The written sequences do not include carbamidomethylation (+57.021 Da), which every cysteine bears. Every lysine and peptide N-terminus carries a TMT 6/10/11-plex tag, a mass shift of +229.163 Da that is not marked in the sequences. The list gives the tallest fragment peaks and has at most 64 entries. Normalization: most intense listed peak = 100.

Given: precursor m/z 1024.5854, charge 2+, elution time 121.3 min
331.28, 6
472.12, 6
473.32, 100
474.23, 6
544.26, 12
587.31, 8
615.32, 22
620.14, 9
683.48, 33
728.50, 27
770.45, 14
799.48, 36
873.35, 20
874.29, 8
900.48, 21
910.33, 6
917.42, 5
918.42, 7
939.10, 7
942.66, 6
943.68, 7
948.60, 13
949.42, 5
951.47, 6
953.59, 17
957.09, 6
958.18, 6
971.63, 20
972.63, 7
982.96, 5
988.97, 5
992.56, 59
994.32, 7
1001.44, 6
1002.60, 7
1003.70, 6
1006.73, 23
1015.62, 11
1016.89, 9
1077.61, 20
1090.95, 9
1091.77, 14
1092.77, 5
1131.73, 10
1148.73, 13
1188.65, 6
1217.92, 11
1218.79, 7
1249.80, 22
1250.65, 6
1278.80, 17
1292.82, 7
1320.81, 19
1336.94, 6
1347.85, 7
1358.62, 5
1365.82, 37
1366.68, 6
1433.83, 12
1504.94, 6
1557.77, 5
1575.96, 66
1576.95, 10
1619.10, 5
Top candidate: TVNALATACFSPIPK - very strong
Calculated mass: 2047.1542 Da
Error: +1.0 ppm
Share of listed intensity explained: 67%
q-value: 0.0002
Neutral mass: 2047.156 Da
Order taken from the database: P12-I13, P14-K15
Peaks accounted for:
m/z 331.28: b1
m/z 473.32: y2
m/z 474.23: y2 13C
m/z 544.26: b3
m/z 587.31: a4
m/z 615.32: b4
m/z 683.48: y4
m/z 728.50: b5
m/z 770.45: y5
m/z 799.48: b6
m/z 900.48: b7
m/z 917.42: y6
m/z 943.68: a8
m/z 953.59: b8-H2O
m/z 971.63: b8
m/z 972.63: b8 13C
m/z 1015.62: prec-H2O^2
m/z 1077.61: y7
m/z 1131.73: b9
m/z 1148.73: y8
m/z 1249.80: y9
m/z 1250.65: y9 13C
m/z 1278.80: b10
m/z 1320.81: y10
m/z 1347.85: b11-H2O
m/z 1365.82: b11
m/z 1366.68: b11 13C
m/z 1433.83: y11
m/z 1504.94: y12
m/z 1557.77: b13-H2O
m/z 1575.96: b13
m/z 1576.95: b13 13C
m/z 1619.10: y13

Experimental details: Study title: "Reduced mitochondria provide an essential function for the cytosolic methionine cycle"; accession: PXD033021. Sample origin: Paratrimastix pyriformis. Recorded for this sample: material: cells; tmt channels: differential centrifugation subcellular fractions (LOPIT). Protease for the digest: trypsin. Instrument: Orbitrap Fusion, CID. Fragment masses are of low resolution, good to about 0.5 m/z.